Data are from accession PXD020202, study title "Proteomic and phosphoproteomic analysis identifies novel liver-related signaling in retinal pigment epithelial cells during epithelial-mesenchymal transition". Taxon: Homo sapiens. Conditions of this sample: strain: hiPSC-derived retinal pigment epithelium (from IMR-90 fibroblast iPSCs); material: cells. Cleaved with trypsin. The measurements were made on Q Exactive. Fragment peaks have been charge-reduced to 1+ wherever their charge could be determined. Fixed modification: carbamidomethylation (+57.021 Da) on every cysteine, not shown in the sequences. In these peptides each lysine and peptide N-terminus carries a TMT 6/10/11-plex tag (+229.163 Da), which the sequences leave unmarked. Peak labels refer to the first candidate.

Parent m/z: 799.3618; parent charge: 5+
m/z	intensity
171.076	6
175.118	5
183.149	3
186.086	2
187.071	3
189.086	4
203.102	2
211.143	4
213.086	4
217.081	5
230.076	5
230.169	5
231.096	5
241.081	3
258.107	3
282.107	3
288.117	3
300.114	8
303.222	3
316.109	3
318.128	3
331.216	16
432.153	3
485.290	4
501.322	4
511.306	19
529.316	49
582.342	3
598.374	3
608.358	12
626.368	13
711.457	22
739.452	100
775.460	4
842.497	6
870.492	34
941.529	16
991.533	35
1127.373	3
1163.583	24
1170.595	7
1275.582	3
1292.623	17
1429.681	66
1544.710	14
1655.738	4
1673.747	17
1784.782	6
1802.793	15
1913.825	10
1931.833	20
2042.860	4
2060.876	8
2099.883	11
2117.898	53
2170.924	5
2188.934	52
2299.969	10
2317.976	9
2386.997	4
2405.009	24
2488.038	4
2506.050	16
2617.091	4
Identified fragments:
- 175.118: y1 +R
- 775.460: y4 +NKE
- 991.533: y6 +SE
- 1163.583: y8 +GD
- 1292.623: y9 +E
- 1429.681: y10 +H
- 1544.710: y11 +D
- 1673.747: y12 +E
- 1802.793: y13 +E
- 1931.833: y14 +E
- 2060.876: y15 +E
- 2117.898: y16 +G
- 2188.934: y17 +A
- 2317.976: y18 +E
- 2405.009: y19 +S
- 2506.050: y20 +T
- 331.216: b1 +T
- 529.316: b3 +PT
- 626.368: b4 +P
- 739.452: b5 +L
- 870.492: b6 +M
- 941.529: b7 +A
- 1170.595: b9 +ND
- 1655.738: y12-H2O
- 1784.782: y13-H2O
- 1913.825: y14-H2O
- 2042.860: y15-H2O
- 2099.883: y16-H2O
- 2170.924: y17-H2O
- 2299.969: y18-H2O
- 2386.997: y19-H2O
- 2488.038: y20-H2O
- 2617.091: y21-H2O
- 511.306: b3-H2O
- 608.358: b4-H2O
- 303.222: a1
- 501.322: a3
- 598.374: a4
- 711.457: a5
- 842.497: a6
- 171.076: int. ST-H2O
- 183.149: int. PL-CO
- 186.086: int. AN
- 187.071: int. GE
- 189.086: int. ST
- 203.102: int. TE-CO
- 211.143: int. PL
- 213.086: int. TE-H2O
- 217.081: int. SE
- 230.076: int. ND
- 231.096: int. TE
- 258.107: int. EAG
- 288.117: int. SEA
- 318.128: int. STE
- 432.153: int. MAND
- 230.169: whole tag
Call: TPTPLMANDSTETSEAGEEEEDHEGDSENKER
Confidence in the match: 99%
Mods: only the fixed ones
Formula: C155[13C]8H256N42[15N]2O70S
Theoretical neutral mass: 3991.7755 Da
Precursor error: -0.7 ppm
Explained intensity: 97%
Bond coverage: 23 of 31
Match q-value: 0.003
Protein match: Synaptic vesicle membrane protein VAT-1 homolog-like (VAT1L, Q9HCJ6)
Position in protein: 383-414
Stretches of unproven order: P2-T3, N8-D9, S10-E12, G25-D26, S27-E28, N29-E31